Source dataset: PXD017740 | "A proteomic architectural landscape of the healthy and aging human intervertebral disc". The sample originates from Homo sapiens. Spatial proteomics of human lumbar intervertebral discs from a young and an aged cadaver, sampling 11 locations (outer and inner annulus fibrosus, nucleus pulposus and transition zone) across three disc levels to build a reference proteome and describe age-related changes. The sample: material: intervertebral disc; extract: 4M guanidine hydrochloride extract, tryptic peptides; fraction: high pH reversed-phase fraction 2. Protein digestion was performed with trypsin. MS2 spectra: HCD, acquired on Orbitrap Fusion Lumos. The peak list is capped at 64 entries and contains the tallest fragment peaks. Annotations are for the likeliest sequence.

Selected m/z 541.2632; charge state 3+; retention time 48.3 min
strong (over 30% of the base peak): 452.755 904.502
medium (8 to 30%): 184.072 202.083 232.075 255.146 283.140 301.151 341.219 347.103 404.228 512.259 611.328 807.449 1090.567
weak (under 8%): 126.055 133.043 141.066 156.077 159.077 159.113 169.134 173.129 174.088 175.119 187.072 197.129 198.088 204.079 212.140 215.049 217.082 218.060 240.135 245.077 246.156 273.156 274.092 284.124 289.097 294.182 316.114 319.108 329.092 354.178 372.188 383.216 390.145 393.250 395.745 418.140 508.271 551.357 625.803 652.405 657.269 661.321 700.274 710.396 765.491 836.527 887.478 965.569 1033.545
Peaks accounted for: 175.119 (y1 +R); 246.156 (y2 +A); 383.216 (y3 +H); 512.259 (y4 +E); 611.328 (y5 +V); 710.396 (y6 +V); 807.449 (y7 +P); 404.228 (y7(2+)); 904.502 (y8 +P); 452.755 (y8(2+)); 1033.545 (y9 +E); 1090.567 (y10 +G); 625.803 (y11(2+) +C(+57.02)); 661.321 (y12(2+) +A); 202.083 (b2 +(+43.01)-GT); 301.151 (b3 +V); 372.188 (b4 +A); 887.478 (y8-NH3); 508.271 (y9-H2O(2+)); 184.072 (b2-H2O); 283.140 (b3-H2O); 354.178 (b4-H2O); 700.274 (b7-H2O); 174.088 (a2); 273.156 (a3); 159.077 (int GE-CO); 169.134 (int PV-CO); 187.072 (int GE); 197.129 (int PV); 204.079 (int AC(+57.02)-CO); 218.060 (int C(+57.02)G); 232.075 (int AC(+57.02)); 284.124 (int GEP); 289.097 (int AC(+57.02)G); 294.182 (int PPV); 329.092 (int C(+57.02)GE-H2O); 347.103 (int C(+57.02)GE); 393.250 (int PPVV); 418.140 (int AC(+57.02)GE); 133.043 (imm C(cam))
Call: (+43.01)-GTVAC(+57.02)GEPPVVEHAR
Confidence: 80%
Not ruled out: none in contention
Neutral mass: 1620.768 Da